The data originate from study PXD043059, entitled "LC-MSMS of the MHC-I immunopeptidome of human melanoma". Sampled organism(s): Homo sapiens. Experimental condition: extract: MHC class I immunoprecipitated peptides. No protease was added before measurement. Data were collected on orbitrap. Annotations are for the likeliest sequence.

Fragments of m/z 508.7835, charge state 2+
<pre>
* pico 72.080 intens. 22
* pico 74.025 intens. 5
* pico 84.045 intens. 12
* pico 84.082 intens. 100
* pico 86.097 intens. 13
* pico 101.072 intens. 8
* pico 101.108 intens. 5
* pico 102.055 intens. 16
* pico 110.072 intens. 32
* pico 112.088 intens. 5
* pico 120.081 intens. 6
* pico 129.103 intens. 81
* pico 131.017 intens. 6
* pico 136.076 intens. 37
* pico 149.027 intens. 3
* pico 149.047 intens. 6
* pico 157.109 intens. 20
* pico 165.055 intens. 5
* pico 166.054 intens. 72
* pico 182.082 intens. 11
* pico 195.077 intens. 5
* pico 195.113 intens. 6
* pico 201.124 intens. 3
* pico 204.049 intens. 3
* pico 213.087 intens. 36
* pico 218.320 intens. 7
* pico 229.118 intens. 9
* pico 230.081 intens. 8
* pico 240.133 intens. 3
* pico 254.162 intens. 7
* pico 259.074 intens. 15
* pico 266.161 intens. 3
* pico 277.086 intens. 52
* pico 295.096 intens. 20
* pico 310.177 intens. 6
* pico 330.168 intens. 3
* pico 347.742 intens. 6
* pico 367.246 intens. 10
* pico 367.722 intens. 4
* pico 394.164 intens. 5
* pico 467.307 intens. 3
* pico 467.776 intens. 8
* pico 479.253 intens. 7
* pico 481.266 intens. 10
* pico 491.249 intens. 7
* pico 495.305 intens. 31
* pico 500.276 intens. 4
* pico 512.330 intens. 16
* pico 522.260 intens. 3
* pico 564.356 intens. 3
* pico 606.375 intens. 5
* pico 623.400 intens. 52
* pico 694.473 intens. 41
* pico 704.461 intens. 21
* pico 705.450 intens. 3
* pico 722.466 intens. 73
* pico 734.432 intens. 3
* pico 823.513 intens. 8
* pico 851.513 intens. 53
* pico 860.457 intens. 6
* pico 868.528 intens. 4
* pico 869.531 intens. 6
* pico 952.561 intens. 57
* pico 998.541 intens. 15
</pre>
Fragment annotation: V immonium (72.080), E-H2O immonium (84.045), K-NH3 immonium (84.082), L/I immonium (86.097), Q immonium (101.072), K immonium (101.108), E immonium (102.055), R-NH3 immonium (112.088), y1 (166.054), int VE-CO (201.124), int VE (229.118), b2 (254.162), y2-H2O (277.086), y2 (295.096), y3-CH4SO (330.168), b3 (367.246), y3 (394.164), a4 (467.307), b4 (495.305), y4 (522.260), b5-NH3 (606.375), b5 (623.400), a6 (694.473), b6-H2O (704.461), b6 (722.466), a7 (823.513), b7 (851.513), y7 (860.457)
Interpretation: RPIQKVEM[Oxidation]
Probability: 99%
Protein: Translocon-associated protein subunit alpha (SSR1, P43307)
Organism: Homo sapiens
Order not fixed by the main ion series: none